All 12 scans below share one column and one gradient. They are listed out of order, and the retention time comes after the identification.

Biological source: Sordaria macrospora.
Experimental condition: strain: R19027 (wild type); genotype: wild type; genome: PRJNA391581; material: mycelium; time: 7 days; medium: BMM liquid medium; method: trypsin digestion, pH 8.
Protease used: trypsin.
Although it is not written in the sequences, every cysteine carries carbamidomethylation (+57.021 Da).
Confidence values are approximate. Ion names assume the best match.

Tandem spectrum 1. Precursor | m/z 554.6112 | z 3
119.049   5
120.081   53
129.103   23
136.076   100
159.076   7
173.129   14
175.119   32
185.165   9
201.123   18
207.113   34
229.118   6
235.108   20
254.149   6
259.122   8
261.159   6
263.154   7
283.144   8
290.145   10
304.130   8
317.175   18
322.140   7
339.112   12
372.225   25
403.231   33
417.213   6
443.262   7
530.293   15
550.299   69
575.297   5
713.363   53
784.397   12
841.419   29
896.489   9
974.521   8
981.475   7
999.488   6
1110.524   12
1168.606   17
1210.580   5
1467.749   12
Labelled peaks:
- imm F, 120.081
- imm Y, 136.076
- internal-AS, 159.076
- internal-SL-CO, 173.129
- y1, 175.119
- internal-SL, 201.123
- a2, 207.113
- internal-VE, 229.118
- b2, 235.108
- internal-FL, 261.159
- y2, 290.145
- b3-H2O, 304.130
- b3, 322.140
- y3, 403.231
- b4-H2O, 417.213
- y4, 550.299
- y5, 713.363
- y6, 784.397
- y7, 841.419
- y9-H2O, 981.475
- y9, 999.488
- y10-H2O, 1110.524
- y11-NH3, 1210.580
Plausible peptides:
#1 YASLVEGTGAYFLN(deam)R (0.99)
RT (min): 67.6

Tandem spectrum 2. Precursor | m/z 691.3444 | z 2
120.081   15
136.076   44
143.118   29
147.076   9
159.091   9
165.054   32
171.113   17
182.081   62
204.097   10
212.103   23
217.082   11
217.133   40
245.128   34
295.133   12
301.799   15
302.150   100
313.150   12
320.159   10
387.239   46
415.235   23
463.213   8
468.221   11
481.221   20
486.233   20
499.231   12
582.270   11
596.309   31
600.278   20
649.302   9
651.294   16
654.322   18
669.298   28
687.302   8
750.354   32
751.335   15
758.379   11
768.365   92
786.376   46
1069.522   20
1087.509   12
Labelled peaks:
- imm F, 120.081
- imm Y, 136.076
- internal-GI-CO, 143.118
- imm W, 159.091
- internal-GI, 171.113
- y1, 182.081
- b2, 212.103
- internal-PF-CO, 217.133
- internal-PF, 245.128
- internal-PFG, 302.150
- b3, 313.150
- internal-PFGI, 415.235
- b4-H2O, 481.221
- internal-PTWT, 486.233
- b4, 499.231
- b5-H2O, 582.270
- y5, 596.309
- b5, 600.278
- b6-H2O, 669.298
- b6, 687.302
- a7, 758.379
- b7-H2O, 768.365
- b7, 786.376
- y9, 1069.522
- b10, 1087.509
Plausible peptides:
#1 NPTWTSVPFGIY (0.99)
RT (min): 95.2

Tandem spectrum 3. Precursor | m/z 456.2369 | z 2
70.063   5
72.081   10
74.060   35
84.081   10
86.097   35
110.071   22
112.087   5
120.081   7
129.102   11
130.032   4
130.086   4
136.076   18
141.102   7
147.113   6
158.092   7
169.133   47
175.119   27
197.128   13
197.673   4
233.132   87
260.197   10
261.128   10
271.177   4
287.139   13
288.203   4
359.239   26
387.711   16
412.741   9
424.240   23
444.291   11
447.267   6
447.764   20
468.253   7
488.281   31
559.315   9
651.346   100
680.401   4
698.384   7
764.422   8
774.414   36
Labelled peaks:
- imm L/I, 86.097
- imm R-NH3, 112.087
- imm Y, 136.076
- y1-NH3, 158.092
- y1, 175.119
- b2-CH4SO, 197.128
- a2, 233.132
- b2, 261.128
- y2-NH3, 271.177
- y2, 288.203
- y3, 359.239
- prec-CH4SO++, 424.240
- y4, 488.281
- y5, 651.346
- y6, 764.422
Plausible peptides:
#1 M(ox)IYEALR (0.99)
RT (min): 26.8

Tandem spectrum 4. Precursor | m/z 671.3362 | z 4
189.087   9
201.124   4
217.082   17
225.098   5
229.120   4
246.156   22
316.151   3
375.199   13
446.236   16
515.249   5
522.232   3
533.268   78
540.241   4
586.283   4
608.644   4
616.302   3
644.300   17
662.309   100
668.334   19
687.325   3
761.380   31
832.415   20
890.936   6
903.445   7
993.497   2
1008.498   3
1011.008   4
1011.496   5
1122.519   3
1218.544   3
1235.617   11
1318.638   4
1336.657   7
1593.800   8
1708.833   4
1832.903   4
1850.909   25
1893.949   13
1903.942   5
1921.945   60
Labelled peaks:
- a2, 189.087
- internal-EV-CO, 201.124
- b2, 217.082
- internal-SH, 225.098
- internal-EV, 229.120
- y2, 246.156
- b3, 316.151
- y3, 375.199
- y4, 446.236
- b5-H2O, 522.232
- y5, 533.268
- b5, 540.241
- y6-H2O, 644.300
- y6, 662.309
- b6, 668.334
- y7, 761.380
- y8, 832.415
- y9, 903.445
- b9, 993.497
- b19++, 1011.008
- y12, 1218.544
- b11, 1235.617
- b12, 1336.657
- b14, 1593.800
- b15, 1708.833
- b17-H2O, 1832.903
- b17, 1850.909
- a18, 1893.949
- b18-H2O, 1903.942
- b18, 1921.945
Plausible peptides:
#1 SEVSHKPVEEITKEDAAAVESAEAR (0.99)
RT (min): 32.1

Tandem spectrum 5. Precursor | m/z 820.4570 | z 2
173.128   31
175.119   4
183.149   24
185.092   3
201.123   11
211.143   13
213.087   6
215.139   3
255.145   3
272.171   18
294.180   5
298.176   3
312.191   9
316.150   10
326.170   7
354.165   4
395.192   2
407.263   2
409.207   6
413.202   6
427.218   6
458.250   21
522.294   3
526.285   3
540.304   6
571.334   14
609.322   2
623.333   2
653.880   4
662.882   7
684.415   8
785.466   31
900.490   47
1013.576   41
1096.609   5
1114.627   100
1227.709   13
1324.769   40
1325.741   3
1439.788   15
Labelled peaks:
- a2, 173.128
- y1, 175.119
- internal-PI-CO, 183.149
- internal-DP-CO, 185.092
- b2, 201.123
- internal-PI, 211.143
- internal-DP, 213.087
- internal-IT, 215.139
- y2-NH3, 255.145
- y2, 272.171
- internal-PIT-H2O, 294.180
- internal-PIT, 312.191
- b3, 316.150
- internal-IDP, 326.170
- b4-H2O, 395.192
- b4, 413.202
- internal-DPIT, 427.218
- y3, 458.250
- b5, 526.285
- internal-PITLD, 540.304
- y4, 571.334
- b6-H2O, 609.322
- y11-H2O++, 653.880
- y11++, 662.882
- y5, 684.415
- y6, 785.466
- y7, 900.490
- y8, 1013.576
- y9-H2O, 1096.609
- y9, 1114.627
- y10, 1227.709
- y11, 1324.769
- y12, 1439.788
Plausible peptides:
#1 SIDPITLDTIIWPR (0.99)
RT (min): 94.7

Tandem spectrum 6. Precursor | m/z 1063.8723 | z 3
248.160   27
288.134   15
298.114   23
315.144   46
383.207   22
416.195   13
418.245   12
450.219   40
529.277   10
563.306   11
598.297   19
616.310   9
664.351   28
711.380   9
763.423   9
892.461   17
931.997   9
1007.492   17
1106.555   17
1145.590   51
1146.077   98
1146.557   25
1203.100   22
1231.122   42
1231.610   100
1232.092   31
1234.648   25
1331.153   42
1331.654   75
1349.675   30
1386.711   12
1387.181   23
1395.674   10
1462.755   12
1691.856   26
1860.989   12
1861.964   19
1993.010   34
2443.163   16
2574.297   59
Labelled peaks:
- y2, 248.160
- internal-TW, 288.134
- internal-WQ, 315.144
- b3-H2O, 383.207
- internal-TWQ, 416.195
- y4, 450.219
- b4, 529.277
- y5, 563.306
- b5-H2O, 598.297
- b5, 616.310
- y6, 664.351
- b6-H2O, 711.380
- y7, 763.423
- y8, 892.461
- y9, 1007.492
- y10, 1106.555
- y21++, 1145.590
- y23++, 1231.122
- y11, 1234.648
- y25++, 1331.153
- y12-H2O, 1331.654
- y12, 1349.675
- y13, 1462.755
- y15, 1691.856
- y17, 1861.964
- y18, 1993.010
- y23-H2O, 2443.163
- y24, 2574.297
Plausible peptides:
#1 LTWQSIGNPAEMGITQLN(deam)KVDEVTISDTK (0.99)
RT (min): 83.8

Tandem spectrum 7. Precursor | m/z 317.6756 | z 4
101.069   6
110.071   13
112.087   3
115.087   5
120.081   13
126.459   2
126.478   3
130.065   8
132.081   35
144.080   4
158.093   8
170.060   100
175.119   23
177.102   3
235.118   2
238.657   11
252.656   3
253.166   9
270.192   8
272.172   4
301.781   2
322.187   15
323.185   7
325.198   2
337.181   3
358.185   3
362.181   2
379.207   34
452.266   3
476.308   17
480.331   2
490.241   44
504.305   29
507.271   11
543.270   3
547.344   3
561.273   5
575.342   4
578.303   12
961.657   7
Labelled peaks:
- imm Q, 101.069
- imm H, 110.071
- imm R-NH3, 112.087
- imm F, 120.081
- y1-NH3, 158.093
- y1, 175.119
- internal-PH, 235.118
- internal-LR, 270.192
- a2, 272.172
- y2, 322.187
- b5-NH3++, 337.181
- y6++, 358.185
- y3-NH3, 362.181
- y3, 379.207
- y4-NH3, 490.241
- internal-LRPH, 504.305
- y4, 507.271
- y5-NH3, 561.273
- y5, 578.303
Plausible peptides:
#1 WLRPHAQGFR (0.99)
RT (min): 16.6

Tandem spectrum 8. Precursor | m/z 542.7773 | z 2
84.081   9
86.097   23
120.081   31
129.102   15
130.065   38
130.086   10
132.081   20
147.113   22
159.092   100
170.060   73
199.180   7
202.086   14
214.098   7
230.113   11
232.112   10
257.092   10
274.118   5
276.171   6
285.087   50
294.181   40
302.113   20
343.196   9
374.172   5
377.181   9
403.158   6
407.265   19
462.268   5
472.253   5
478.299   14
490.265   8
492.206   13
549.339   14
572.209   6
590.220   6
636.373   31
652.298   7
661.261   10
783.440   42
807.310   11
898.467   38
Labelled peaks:
- imm K-NH3, 84.081
- imm L/I, 86.097
- imm F, 120.081
- y1-H2O, 129.102
- y1-NH3, 130.086
- y1, 147.113
- imm W, 159.092
- internal-SAA, 230.113
- a2, 274.118
- y2-H2O, 276.171
- y2, 294.181
- b2, 302.113
- internal-SAAL, 343.196
- internal-FSAA, 377.181
- y3, 407.265
- y4, 478.299
- y5, 549.339
- y6, 636.373
- y7, 783.440
- y8, 898.467
Plausible peptides:
#1 WDFSAALFK (0.99)
RT (min): 76.5

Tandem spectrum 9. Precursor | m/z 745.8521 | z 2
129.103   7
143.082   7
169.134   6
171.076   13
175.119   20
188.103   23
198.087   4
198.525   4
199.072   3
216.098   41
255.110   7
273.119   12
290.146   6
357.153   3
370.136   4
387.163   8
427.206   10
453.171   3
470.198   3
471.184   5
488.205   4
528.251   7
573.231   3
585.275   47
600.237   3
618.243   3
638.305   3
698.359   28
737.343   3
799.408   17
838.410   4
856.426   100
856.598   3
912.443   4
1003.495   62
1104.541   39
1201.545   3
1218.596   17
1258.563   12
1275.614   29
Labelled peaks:
- y1, 175.119
- a2, 188.103
- b2-H2O, 198.087
- b2-NH3, 199.072
- b2, 216.098
- b3-H2O, 255.110
- b3, 273.119
- y2, 290.146
- b4-NH3, 370.136
- b4, 387.163
- y3, 427.206
- b5-H2O, 470.198
- b5-NH3, 471.184
- b5, 488.205
- y4, 528.251
- y5, 585.275
- b6-NH3, 618.243
- y12++, 638.305
- y6, 698.359
- prec-NH3++, 737.343
- y7, 799.408
- y8-H2O, 838.410
- y8, 856.426
- y9, 1003.495
- y10, 1104.541
- b12, 1201.545
- y11, 1218.596
- y12, 1275.614
Plausible peptides:
#1 NTGNTFGTIGTHDR (0.99)
RT (min): 16.2

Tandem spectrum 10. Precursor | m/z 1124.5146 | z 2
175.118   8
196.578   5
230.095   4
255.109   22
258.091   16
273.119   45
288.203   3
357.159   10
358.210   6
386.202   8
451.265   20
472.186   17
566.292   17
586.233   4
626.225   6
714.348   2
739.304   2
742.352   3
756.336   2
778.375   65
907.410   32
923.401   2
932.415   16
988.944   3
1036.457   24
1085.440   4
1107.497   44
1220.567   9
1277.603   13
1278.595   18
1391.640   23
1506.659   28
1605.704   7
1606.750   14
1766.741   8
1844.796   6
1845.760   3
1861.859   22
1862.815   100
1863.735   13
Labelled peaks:
- y1, 175.118
- internal-PC-CO, 230.095
- b3-H2O, 255.109
- internal-PC, 258.091
- b3, 273.119
- y2, 288.203
- internal-PCV, 357.159
- a4, 358.210
- b4, 386.202
- y3, 451.265
- internal-PCVD, 472.186
- y4, 566.292
- b7, 742.352
- y6, 778.375
- y7, 907.410
- y16-NH3++, 923.401
- y8, 1036.457
- y9, 1107.497
- y10, 1220.567
- y11, 1277.603
- y11 isotope, 1278.595
- y12, 1391.640
- y13, 1506.659
- y16-H2O, 1844.796
- y16, 1862.815
Plausible peptides:
#1 GSQLPCVDNGLAEEPDDYLR (0.99)
RT (min): 64.6

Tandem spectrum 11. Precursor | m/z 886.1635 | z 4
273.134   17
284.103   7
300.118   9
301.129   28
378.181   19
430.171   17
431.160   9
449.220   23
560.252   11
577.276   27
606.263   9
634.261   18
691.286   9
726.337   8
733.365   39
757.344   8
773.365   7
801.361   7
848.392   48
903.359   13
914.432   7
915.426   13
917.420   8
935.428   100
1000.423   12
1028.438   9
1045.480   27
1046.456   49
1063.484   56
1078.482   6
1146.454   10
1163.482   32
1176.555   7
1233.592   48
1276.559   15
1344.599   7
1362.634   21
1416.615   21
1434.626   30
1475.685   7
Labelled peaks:
- a2, 273.134
- b2-NH3, 284.103
- b2, 301.129
- y3, 378.181
- b3, 430.171
- y4, 449.220
- y5-NH3, 560.252
- y5, 577.276
- a5, 606.263
- b5, 634.261
- b6, 691.286
- y7, 733.365
- y8, 848.392
- b8, 903.359
- y9-H2O, 917.420
- y9, 935.428
- b9, 1000.423
- y10-H2O, 1045.480
- y10-NH3, 1046.456
- y10, 1063.484
- b10-NH3, 1146.454
- b10, 1163.482
- y11, 1176.555
- y12, 1233.592
- b11, 1276.559
- y13, 1362.634
- b13-H2O, 1416.615
- b13, 1434.626
Plausible peptides:
#1 NWEGFGPDPYLTGIAMSETIEGIQSN(deam)GVQACAK (0.99)
RT (min): 102.8

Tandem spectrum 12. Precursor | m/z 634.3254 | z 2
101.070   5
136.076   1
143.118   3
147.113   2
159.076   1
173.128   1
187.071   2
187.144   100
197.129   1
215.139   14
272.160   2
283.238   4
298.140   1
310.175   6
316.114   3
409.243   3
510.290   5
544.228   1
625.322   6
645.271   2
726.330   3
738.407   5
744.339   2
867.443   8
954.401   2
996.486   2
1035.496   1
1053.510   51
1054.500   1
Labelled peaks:
- imm Y, 136.076
- y1, 147.113
- internal-GE-CO, 159.076
- internal-GE, 187.071
- a2, 187.144
- b2-H2O, 197.129
- b2, 215.139
- b3, 272.160
- y2, 310.175
- internal-GEE, 316.114
- y3, 409.243
- y4, 510.290
- y5, 625.322
- y6, 738.407
- y7, 867.443
- y8, 996.486
- y9-H2O, 1035.496
- y9, 1053.510
Plausible peptides:
#1 TIGEEIDTVYK (0.99)
RT (min): 42.2